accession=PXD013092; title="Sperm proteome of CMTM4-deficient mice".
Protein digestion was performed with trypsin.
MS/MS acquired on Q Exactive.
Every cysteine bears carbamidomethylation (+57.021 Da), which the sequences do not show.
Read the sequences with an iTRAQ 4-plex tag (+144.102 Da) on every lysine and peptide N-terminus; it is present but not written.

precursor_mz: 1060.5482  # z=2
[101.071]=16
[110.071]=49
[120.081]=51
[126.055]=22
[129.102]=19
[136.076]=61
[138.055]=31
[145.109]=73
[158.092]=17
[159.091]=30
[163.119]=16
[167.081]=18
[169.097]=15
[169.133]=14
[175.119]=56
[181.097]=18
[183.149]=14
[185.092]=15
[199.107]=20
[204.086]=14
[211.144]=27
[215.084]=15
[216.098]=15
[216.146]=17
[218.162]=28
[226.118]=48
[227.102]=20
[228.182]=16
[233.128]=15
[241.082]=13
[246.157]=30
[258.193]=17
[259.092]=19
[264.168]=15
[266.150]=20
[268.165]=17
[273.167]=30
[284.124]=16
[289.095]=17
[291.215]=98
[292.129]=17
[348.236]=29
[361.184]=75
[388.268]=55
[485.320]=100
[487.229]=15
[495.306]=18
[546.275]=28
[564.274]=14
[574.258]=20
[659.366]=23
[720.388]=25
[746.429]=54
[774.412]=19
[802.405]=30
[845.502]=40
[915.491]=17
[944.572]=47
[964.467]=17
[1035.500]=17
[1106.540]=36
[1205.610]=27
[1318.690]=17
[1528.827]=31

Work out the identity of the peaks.
145.11 = cleaved tag; 158.09 = y1-NH3; 159.09 = imm. W; 175.12 = y1; 218.16 = a1; 246.16 = b1; 289.10 = internal GAC; 361.18 = b2; 487.23 = b4-H2O; 574.26 = b5-H2O; 774.41 = a7; 802.41 = b7; 915.49 = b8; 964.47 = y8; 1035.50 = y9; 1106.54 = y10; 1205.61 = y11; 1318.69 = y12; 1528.83 = y14

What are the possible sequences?
TN[+0.9840]GSSPLLVAAWGACTLTR
Match confidence: 0.99